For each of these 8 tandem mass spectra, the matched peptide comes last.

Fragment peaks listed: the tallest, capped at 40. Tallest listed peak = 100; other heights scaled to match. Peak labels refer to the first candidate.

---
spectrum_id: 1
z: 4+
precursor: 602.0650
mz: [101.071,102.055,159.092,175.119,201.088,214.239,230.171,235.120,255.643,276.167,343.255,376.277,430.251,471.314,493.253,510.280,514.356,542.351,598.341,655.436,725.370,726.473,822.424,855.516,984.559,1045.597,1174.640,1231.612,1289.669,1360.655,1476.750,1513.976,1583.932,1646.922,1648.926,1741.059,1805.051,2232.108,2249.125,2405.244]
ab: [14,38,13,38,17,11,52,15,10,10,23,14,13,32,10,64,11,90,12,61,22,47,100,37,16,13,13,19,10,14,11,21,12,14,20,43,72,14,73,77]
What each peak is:
175.119 → y1
1045.597 → y7
1174.640 → y8
1289.669 → y9
343.255 → b1
1231.612 → b8
1360.655 → b9
2405.244 → p
101.071 → immonium Q
102.055 → immonium E
159.092 → immonium W
230.171 → cleaved tag
Suggested sequence: (tmt)-LMENGRWDEANAEK(tmt)QR, 0.90
Bonds covered: 5 of 15
Species: Homo sapiens

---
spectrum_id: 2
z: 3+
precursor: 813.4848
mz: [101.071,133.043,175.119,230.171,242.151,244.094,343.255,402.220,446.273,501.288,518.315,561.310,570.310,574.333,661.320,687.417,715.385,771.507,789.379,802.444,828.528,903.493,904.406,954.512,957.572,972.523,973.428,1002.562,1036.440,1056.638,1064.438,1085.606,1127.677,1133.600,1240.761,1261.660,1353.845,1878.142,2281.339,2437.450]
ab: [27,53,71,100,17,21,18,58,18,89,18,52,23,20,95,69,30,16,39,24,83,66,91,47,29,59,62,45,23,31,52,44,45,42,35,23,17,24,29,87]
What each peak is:
175.119 → y1
771.507 → y5
828.528 → y6
957.572 → y7
1056.638 → y8
1127.677 → y9
1240.761 → y10
1353.845 → y11
1878.142 → y17
561.310 → b3
715.385 → b5
972.523 → b8
1085.606 → b9
954.512 → b8-H2O
230.171 → cleaved tag
Suggested sequence: (tmt)-TTEPGVTGLLLAVEGPAAK(tmt)R, 0.99
Bonds covered: 11 of 19
Species: Homo sapiens

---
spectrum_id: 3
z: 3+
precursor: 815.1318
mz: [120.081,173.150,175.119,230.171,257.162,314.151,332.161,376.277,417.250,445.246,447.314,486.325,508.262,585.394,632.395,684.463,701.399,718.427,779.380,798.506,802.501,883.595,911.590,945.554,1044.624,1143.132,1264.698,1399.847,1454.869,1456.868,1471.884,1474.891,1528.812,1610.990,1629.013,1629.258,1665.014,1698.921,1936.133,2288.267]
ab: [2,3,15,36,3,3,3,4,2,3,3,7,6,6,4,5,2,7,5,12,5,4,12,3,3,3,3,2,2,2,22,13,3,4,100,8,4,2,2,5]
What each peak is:
376.277 → y1
447.314 → y2
632.395 → y4
802.501 → y6
1665.014 → y12
1936.133 → y15
508.262 → b2
779.380 → b5
1264.698 → b8
1528.812 → b10
1698.921 → b12
230.171 → cleaved tag
Suggested sequence: (tmt)-YDGVDAGK(tmt)YTIGLGQAK(tmt), 0.90
Bonds covered: 9 of 16
Species: Homo sapiens

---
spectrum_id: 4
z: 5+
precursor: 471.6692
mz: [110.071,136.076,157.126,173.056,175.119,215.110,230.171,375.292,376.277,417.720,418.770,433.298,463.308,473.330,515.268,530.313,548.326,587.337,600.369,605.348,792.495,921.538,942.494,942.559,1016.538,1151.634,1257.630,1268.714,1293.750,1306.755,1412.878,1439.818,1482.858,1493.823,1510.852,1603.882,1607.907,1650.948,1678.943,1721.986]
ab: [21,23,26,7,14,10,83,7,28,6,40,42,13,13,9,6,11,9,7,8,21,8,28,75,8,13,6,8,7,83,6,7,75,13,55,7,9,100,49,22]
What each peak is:
376.277 → y1
433.298 → y2
548.326 → y3
605.348 → y4
1439.818 → b12
1510.852 → b13
1607.907 → b14
1678.943 → b15
530.313 → y3-H2O
587.337 → y4-H2O
1268.714 → b10-NH3
1493.823 → b13-NH3
1482.858 → a13
1650.948 → a15
230.171 → cleaved tag
Suggested sequence: (tmt)-K(tmt)AEGGGGGGRPGAPAAGDGK(tmt), 0.90
Bonds covered: 8 of 19
Species: Homo sapiens

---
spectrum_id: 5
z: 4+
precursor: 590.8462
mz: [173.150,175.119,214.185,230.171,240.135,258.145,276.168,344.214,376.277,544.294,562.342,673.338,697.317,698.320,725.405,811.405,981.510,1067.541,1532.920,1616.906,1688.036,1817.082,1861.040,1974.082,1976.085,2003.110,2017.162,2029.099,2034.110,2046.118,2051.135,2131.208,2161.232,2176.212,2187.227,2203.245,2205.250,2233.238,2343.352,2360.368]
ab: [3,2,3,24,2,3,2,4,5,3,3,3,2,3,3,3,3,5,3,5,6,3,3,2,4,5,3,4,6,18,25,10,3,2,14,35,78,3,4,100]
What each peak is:
376.277 → y1
562.342 → y3
725.405 → y4
1688.036 → y8
1817.082 → y9
2017.162 → y11
344.214 → b1
544.294 → b3
673.338 → b4
2360.368 → p
230.171 → cleaved tag
Suggested sequence: (tmt)-NAEEFTK(tmt)K(tmt)YGEK(tmt), 0.90
Bonds covered: 6 of 11

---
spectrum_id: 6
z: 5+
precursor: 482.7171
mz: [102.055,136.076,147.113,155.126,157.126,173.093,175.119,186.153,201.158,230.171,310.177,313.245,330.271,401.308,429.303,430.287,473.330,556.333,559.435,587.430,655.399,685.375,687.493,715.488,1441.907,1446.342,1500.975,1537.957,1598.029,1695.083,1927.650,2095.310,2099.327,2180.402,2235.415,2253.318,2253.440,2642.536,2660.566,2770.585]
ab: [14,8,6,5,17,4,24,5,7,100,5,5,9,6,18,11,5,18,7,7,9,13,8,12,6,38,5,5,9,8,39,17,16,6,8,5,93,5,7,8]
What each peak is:
473.330 → y2
1500.975 → y7
1598.029 → y8
1695.083 → y9
587.430 → b1
715.488 → b2
559.435 → a1
687.493 → a2
102.055 → immonium E
230.171 → cleaved tag
Suggested sequence: (tmt)-K(tmt)QPPPK(tmt)ESK(tmt)PK(tmt), 0.90
Bonds covered: 5 of 10
Species: Homo sapiens

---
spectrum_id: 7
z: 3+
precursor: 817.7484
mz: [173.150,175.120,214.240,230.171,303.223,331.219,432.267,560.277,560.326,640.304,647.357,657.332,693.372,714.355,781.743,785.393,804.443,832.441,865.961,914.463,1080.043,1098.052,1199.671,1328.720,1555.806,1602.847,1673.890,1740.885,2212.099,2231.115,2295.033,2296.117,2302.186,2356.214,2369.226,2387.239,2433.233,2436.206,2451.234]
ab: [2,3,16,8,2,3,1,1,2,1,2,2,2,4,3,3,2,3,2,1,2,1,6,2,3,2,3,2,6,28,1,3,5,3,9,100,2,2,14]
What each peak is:
175.120 → y1
560.277 → y6
657.332 → y7
714.355 → y8
785.393 → y9
1199.671 → y11
1328.720 → y12
693.372 → y13^2+
331.219 → b1
432.267 → b2
560.326 → b3
647.357 → b4
832.441 → b6
640.304 → y7-NH3
1555.806 → y15-CH4SO
1740.885 → y17-CH4SO
1602.847 → b12-CH4SO
1673.890 → b13-CH4SO
303.223 → a1
804.443 → a6
2451.234 → p
230.171 → cleaved tag
Suggested sequence: (tmt)-TTQSGQM(ox)SGEGK(tmt)AGPPGGSSR, 0.90
Bonds covered: 13 of 20
Species: Homo sapiens

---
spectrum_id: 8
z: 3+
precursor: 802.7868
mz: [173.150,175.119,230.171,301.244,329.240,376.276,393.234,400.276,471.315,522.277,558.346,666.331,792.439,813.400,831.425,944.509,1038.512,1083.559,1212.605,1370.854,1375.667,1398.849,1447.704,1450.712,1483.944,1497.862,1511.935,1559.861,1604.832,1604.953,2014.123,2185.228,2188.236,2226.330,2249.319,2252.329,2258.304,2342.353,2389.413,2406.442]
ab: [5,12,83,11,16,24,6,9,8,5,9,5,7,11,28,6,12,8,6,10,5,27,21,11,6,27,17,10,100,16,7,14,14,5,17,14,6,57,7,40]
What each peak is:
376.276 → y1
329.240 → b1
400.276 → b2
471.315 → b3
558.346 → b4
1398.849 → b10
1511.935 → b11
831.425 → y5-CH4SO
944.509 → y6-CH4SO
2014.123 → y15-CH4SO
301.244 → a1
1370.854 → a10
1483.944 → a11
230.171 → cleaved tag
Suggested sequence: (tmt)-VAASIGNAQK(tmt)LPM(ox)C(cam)DK(tmt), 0.90
Bonds covered: 7 of 15
Species: Homo sapiens

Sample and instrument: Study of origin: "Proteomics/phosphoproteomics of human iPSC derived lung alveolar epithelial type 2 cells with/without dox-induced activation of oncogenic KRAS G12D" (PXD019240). Biological source: Homo sapiens. Peptides were produced with trypsin as the protease. Mass spectrometer: Q Exactive HF-X. The peak lists were processed by MaxQuant, which moves fragments of known charge to their 1+ m/z.